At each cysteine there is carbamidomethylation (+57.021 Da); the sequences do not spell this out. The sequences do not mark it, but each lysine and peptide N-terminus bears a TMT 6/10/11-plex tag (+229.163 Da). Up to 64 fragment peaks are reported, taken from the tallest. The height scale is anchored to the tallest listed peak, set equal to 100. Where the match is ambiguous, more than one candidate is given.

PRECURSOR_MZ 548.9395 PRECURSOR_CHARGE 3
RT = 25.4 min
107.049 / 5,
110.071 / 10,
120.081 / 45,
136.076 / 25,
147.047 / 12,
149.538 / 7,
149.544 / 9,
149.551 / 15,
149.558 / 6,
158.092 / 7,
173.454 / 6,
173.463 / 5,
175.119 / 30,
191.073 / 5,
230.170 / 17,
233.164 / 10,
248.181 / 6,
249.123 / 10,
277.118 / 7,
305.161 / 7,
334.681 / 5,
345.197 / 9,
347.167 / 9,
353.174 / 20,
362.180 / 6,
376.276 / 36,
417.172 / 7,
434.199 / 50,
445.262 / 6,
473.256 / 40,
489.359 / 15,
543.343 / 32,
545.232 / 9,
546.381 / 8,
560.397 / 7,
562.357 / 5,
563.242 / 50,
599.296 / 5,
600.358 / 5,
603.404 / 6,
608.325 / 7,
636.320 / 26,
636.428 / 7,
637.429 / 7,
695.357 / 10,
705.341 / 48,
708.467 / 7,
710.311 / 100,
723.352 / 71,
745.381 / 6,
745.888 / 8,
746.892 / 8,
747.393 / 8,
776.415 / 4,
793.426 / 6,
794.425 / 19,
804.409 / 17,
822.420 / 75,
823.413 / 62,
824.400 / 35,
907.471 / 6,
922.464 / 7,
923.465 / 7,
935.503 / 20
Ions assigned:
175.119  y1 +R
347.167  y3 +GD
434.199  y4 +S
563.242  y5 +E
710.311  y6 +F
922.464  y8 +VI
345.197  b1 +D
473.256  b2 +Q
636.320  b3 +Y
723.352  b4 +S
822.420  b5 +V
935.503  b6 +I
158.092  y1-NH3
417.172  y4-NH3
545.232  y5-H2O
705.341  b4-H2O
804.409  b5-H2O
445.262  a2
608.325  a3
695.357  a4
794.425  a5
249.123  internal-FE-CO
277.118  internal-FE
120.081  F immonium
136.076  Y immonium
230.170  cleaved tag
923.465  y8 M+1
Peptide call: DQYSVIFESGDR
Posterior probability: 0.99
Next best: none found
Chemical formula: C69[13C]4H110N17[15N]O25; Calculated mass: 1643.7994 Da; Mass error: -1.7 ppm; Share of listed intensity explained: 64%; Source protein: Eukaryotic translation initiation factor 3 subunit B (EIF3B, P55884); Precursor neutral mass: 1643.797 Da; Residues the ladder does not order: G10-D11

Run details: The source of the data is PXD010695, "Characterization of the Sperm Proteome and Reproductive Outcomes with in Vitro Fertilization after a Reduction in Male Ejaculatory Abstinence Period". Taxonomy: Homo sapiens. Sample details: material: sperm from semen; clinical group: normal. For digestion, trypsin was used. For these measurements the instrument was Orbitrap Fusion and fragmentation was done by HCD.